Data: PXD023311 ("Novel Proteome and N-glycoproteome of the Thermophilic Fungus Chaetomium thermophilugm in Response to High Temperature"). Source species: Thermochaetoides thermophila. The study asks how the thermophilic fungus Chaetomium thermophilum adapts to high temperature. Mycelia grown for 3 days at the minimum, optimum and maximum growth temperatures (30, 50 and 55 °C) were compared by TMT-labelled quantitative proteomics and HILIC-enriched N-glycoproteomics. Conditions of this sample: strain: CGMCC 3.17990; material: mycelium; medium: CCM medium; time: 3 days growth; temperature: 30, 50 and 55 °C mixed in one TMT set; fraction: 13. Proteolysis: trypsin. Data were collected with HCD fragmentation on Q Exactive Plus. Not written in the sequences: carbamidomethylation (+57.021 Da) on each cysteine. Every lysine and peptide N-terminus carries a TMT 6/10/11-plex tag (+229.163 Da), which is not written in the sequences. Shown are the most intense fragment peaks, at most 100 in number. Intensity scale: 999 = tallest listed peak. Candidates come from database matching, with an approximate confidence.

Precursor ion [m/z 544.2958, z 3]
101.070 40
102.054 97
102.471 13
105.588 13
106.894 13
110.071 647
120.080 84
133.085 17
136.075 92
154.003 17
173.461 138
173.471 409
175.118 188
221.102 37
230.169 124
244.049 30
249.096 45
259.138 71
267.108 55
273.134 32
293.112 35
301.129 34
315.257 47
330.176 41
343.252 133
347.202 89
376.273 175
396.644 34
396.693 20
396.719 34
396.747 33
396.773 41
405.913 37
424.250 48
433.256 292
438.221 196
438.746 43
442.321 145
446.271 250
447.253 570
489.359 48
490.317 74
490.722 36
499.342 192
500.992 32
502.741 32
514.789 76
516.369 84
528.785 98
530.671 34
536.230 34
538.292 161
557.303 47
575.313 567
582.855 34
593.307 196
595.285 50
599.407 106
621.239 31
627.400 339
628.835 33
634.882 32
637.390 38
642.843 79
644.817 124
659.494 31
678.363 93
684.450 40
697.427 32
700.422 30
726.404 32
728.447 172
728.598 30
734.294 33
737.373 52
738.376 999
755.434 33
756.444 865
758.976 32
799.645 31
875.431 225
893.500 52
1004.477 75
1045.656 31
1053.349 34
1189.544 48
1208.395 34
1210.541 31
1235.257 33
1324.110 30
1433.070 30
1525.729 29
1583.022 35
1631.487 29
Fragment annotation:
  738.38 y6
  756.44 b5
  110.07 imm(H)
  447.25 b6++
  575.31 y5
  627.40 b4
  446.27 y4
  875.43 y7
  438.22 y7++
  593.31 b8++
  499.34 b3
  175.12 y1
  728.45 a5
  538.29 prec-H2O+++
  442.32 b2
  343.25 b1
  644.82 y11++
  230.17 tag ion
  599.41 a4
  528.79 b7++
  102.05 imm(E)
  678.36 b10++
  136.08 imm(Y)
  347.20 y3
  642.84 b9++
  1004.48 y8
  259.14 y2-NH3
  267.11 int EH
  893.50 b6
  595.29 y10++
  1189.54 y10
  557.30 y5-H2O
  315.26 a1
  249.10 int EH-H2O
  330.18 y3-NH3
  101.07 imm(Q)
  293.11 int YE
  301.13 int HY
  502.74 y8++
  273.13 int HY-CO
Plausible peptides:
- IVGQEHYEVATR | firm
Precursor error: -1.3 ppm
Matched intensity: 73%
Backbone bonds with an ion: 11 of 11
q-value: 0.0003
Taxon: Chaetomium thermophilum
Measured neutral mass: 1629.866 Da
Residues the ladder does not order: none